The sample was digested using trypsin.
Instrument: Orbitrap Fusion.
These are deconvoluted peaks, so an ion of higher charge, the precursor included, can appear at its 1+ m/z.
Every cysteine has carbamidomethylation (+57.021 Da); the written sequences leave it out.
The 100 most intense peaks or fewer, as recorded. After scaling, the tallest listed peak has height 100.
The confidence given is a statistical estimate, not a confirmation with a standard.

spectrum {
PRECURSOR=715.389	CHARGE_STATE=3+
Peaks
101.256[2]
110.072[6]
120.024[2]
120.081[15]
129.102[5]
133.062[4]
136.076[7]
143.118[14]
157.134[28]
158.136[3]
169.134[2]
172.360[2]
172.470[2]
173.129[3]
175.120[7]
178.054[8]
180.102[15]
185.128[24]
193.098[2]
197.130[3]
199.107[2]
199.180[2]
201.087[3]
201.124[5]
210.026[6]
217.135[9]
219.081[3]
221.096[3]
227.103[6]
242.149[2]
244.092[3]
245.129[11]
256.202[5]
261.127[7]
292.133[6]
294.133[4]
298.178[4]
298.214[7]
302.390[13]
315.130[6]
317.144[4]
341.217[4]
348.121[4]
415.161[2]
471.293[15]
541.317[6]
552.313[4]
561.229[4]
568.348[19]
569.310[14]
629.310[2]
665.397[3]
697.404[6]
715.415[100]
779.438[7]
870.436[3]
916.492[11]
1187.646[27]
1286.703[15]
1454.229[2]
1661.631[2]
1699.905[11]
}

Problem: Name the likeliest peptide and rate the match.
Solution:
1) ALLM[+15.9949]AENVVGTLHNLYTLR, probability 0.99

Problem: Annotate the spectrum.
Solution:
  110.072 imm H
  136.076 imm Y
  157.134 a2
  158.136 a2 M+1
  175.120 y1
  185.128 b2
  298.214 b3
  315.130 AEN internal
  348.121 M[+15.9949]AE internal
  552.313 y4
  665.397 y5
  779.438 y6
  916.492 y7
  1187.646 y10
  1286.703 y11
  1699.905 y15

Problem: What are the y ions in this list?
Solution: y1, y4, y5, y6, y7, y10, y11 and y15.